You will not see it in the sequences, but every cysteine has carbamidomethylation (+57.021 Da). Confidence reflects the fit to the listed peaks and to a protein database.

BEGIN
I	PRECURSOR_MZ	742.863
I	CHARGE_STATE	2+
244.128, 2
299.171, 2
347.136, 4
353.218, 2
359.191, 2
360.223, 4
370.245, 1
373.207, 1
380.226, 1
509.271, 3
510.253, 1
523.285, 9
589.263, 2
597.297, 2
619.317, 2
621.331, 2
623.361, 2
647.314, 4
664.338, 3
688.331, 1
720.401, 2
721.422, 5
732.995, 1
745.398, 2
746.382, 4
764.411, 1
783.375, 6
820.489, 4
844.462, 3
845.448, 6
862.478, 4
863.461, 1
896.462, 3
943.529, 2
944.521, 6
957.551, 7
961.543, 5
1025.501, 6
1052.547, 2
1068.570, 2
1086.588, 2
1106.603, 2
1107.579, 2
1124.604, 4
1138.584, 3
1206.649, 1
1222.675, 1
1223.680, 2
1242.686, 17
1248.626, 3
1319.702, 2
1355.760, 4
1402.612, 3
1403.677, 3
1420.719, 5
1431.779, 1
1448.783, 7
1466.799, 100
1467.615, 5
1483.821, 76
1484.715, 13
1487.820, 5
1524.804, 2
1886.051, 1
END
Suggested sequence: M[+15.9949]AQIELWTHPDK, probability 0.90
PTMs: oxidation on M1
Theoretical neutral mass: 1483.7130 Da
Neutral mass: 1483.711 Da
Cleavage: one end was not made by the enzyme
Stretches of unproven order: M1-Q3, T8-H9, P10-K12
Fragment assignments:
| m/z | ion |
|---|---|
| 359.191 | y3 |
| 597.297 | y5 |
| 783.375 | y6 |
| 896.462 | y7 |
| 1025.501 | y8 |
| 1138.584 | y9 |
| 347.136 | b3 |
| 589.263 | b5 |
| 244.128 | y2-H2O |
| 1248.626 | y10-H2O |
| 1484.715 | parent |

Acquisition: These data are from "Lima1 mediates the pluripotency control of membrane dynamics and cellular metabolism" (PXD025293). The origin of the sample is Mus musculus. Sample conditions: treatment: proximity-dependent biotinylation of Lima1 interactors; extract: anti-biotin antibody enrichment of biotinylated peptides. Protease: trypsin. Analysis was carried out on timsTOF Pro. Fragment peaks have been charge-reduced to 1+ wherever their charge could be determined.